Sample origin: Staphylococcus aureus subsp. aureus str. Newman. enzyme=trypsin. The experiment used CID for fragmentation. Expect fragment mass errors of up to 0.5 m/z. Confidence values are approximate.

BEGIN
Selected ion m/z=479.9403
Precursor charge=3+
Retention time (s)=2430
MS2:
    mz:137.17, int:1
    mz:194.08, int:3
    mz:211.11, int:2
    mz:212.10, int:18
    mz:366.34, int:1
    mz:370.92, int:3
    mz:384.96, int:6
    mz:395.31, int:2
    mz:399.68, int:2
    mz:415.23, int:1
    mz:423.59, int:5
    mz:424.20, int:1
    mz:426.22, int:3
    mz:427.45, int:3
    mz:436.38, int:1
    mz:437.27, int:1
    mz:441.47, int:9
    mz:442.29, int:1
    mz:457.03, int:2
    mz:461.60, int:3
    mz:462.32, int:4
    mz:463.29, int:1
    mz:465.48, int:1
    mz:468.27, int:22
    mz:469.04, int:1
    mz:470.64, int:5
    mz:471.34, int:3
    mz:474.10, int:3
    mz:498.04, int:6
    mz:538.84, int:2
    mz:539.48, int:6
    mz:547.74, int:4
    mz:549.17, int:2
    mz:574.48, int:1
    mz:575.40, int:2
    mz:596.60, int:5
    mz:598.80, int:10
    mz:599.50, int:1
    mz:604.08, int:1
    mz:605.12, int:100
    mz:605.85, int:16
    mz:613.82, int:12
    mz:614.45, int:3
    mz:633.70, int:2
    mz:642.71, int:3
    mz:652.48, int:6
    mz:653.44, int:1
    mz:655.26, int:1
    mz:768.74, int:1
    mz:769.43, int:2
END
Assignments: 212.10 (y2), 426.22 (y4), 539.48 (y5), 652.48 (y6), 598.80 (y11^2+), 613.82 (b11^2+), 194.08 (y2-H2O), 769.43 (b7-NH3), 441.47 (b8-H2O^2+), 605.12 (b11-H2O^2+), 474.10 (prec-H2O^3+), 653.44 (y6 13C)
Peptide call: QLVNHGHILVDGK(+8.01), 0.99
Monoisotopic mass: 1436.7979 Da
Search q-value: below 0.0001
Protein match: Small ribosomal subunit protein uS4 (rpsD, A6QHQ3)
Location: 112-124
Precursor neutral mass: 1436.799 Da
Order taken from the database: Q1-L2, V3-H7, V10-D11, G12-K13